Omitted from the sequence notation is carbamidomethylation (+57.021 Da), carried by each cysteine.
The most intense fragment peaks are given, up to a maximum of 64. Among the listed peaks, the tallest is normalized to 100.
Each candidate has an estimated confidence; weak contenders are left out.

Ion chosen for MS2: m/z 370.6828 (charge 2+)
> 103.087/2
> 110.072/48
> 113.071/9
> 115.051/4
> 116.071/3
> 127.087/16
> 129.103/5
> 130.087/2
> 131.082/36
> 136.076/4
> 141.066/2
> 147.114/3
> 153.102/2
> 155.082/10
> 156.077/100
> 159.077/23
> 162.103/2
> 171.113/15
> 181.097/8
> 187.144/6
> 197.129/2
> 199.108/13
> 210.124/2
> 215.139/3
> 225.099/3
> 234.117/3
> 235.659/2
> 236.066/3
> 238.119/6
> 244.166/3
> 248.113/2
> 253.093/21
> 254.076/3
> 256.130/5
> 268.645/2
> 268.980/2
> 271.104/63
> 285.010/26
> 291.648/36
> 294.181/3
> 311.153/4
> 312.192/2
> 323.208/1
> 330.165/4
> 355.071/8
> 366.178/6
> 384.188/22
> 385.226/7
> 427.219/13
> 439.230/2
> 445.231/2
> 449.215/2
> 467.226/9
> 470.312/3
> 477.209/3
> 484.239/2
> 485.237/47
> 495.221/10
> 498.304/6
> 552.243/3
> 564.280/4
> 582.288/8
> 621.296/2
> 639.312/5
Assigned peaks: 156.077 is y1 | 271.104 is y2 | 384.188 is y3 | 485.237 is y4 | 582.288 is y5 | 291.648 is y5++ | 639.312 is y6 | 159.077 is b2 | 256.130 is b3 | 253.093 is y2-H2O | 366.178 is y3-H2O | 467.226 is y4-H2O | 234.117 is y4-H2O++ | 564.280 is y5-H2O | 621.296 is y6-H2O | 311.153 is y6-H2O++ | 141.066 is b2-H2O | 238.119 is b3-H2O | 131.082 is a2 | 127.087 is internal-GP-CO | 155.082 is internal-GP | 171.113 is internal-PT-CO | 181.097 is internal-PT-H2O | 187.144 is internal-TL-CO | 197.129 is internal-TL-H2O | 199.108 is internal-PT | 215.139 is internal-TL | 294.181 is internal-PTL-H2O | 312.192 is internal-PTL | 330.165 is internal-TLD | 427.219 is internal-PTLD | 110.072 is immonium H
Top hit: TGPTLDH
Confidence: near certain
Close rivals: none found
Molecular formula: C31H49N9O12
Calculated monoisotopic mass: 739.3501 Da
Mass error: +1.3 ppm
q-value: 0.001
Observed mass: 739.351 Da
Cleavage: one end was not made by the enzyme
Order not shown by the fragments: none

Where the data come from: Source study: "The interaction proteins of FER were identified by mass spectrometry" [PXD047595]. This one is from Arabidopsis thaliana. Sample details: genotype: FER-GFP transgenic; treatment: FER-GFP pull-down. Proteins were cut into peptides with trypsin. These are HCD spectra acquired on Q Exactive Plus.